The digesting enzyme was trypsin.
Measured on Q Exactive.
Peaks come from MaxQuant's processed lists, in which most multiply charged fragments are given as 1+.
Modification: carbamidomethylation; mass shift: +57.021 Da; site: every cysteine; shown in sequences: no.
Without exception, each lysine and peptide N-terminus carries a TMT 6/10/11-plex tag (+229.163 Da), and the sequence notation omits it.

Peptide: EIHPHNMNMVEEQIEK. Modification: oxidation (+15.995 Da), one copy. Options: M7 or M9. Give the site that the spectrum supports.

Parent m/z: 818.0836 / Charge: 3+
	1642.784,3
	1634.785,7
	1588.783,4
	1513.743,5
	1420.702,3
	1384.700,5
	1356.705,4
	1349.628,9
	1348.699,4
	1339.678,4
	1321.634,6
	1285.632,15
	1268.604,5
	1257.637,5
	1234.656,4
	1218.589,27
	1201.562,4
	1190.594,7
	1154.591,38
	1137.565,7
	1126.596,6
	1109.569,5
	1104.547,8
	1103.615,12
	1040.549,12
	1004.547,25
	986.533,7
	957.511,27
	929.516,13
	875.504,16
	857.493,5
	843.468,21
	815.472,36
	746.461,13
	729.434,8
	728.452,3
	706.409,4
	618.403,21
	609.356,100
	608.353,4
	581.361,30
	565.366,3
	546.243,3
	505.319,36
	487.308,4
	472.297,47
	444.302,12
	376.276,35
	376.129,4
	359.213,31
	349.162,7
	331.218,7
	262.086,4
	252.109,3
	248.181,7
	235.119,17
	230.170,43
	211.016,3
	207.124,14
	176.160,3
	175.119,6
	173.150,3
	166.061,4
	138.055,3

ion(s): b7 at 1104.547, b8 at 1218.589 and y8 at 1234.656 | fits: M7 | does not fit: M9. The site turns out to be M7: EIHPHNM(+15.99)NMVEEQIEK.

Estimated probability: 0.99
What each peak is: 207.124 (internal HP-CO) | 230.170 (intact tag) | 235.119 (internal HP) | 252.109 (internal HN) | 262.086 (internal NM(+15.99)) | 331.218 (a1) | 349.162 (internal PHN) | 359.213 (b1) | 376.129 (internal NM(+15.99)N) | 376.276 (y1) | 444.302 (a2) | 472.297 (b2) | 487.308 (y2-H2O) | 505.319 (y2) | 581.361 (a3) | 609.356 (b3) | 618.403 (y3) | 706.409 (b4) | 728.452 (y4-H2O) | 729.434 (y4-NH3) | 746.461 (y4) | 815.472 (a5) | 843.468 (b5) | 857.493 (y5-H2O) | 875.504 (y5) | 929.516 (a6) | 957.511 (b6) | 986.533 (y6-H2O) | 1004.547 (y6) | 1040.549 (b7-CH4SO) | 1103.615 (y7) | 1104.547 (b7) | 1154.591 (b8-CH4SO) | 1190.594 (a8) | 1201.562 (b8-NH3) | 1218.589 (b8) | 1234.656 (y8) | 1285.632 (b9-CH4SO) | 1321.634 (a9) | 1348.699 (y9) | 1349.628 (b9) | 1384.700 (b10-CH4SO) | 1513.743 (b11-CH4SO) | 1642.784 (b12-CH4SO)